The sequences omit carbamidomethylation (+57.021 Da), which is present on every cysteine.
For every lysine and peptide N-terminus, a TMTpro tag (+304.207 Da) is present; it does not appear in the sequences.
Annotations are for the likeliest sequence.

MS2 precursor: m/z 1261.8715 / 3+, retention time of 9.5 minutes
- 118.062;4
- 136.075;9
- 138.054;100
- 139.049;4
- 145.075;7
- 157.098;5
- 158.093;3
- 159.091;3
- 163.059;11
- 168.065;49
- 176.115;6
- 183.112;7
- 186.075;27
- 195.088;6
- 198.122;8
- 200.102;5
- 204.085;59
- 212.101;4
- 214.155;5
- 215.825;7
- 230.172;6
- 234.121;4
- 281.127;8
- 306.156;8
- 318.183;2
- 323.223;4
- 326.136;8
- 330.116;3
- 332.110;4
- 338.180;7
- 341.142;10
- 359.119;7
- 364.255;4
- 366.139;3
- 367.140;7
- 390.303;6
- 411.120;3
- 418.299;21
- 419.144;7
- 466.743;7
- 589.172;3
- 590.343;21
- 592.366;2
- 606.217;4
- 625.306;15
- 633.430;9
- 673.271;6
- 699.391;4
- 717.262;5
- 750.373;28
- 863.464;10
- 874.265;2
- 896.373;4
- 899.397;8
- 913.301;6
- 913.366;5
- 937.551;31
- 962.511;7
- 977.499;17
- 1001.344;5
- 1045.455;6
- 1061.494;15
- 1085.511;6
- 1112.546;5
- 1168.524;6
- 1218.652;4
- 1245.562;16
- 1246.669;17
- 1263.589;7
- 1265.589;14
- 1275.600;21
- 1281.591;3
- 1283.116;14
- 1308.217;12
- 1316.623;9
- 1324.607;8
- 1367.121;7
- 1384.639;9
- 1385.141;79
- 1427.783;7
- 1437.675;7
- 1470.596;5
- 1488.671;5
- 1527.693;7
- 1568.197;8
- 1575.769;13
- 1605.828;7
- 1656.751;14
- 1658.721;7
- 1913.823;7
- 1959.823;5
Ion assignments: none made
Ranked matches: unassigned
Measured neutral mass: 3782.593 Da

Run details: Source organism: Homo sapiens. The digesting enzyme was trypsin. The mass spectrometer used was Orbitrap Astral, with HCD as the fragmentation method.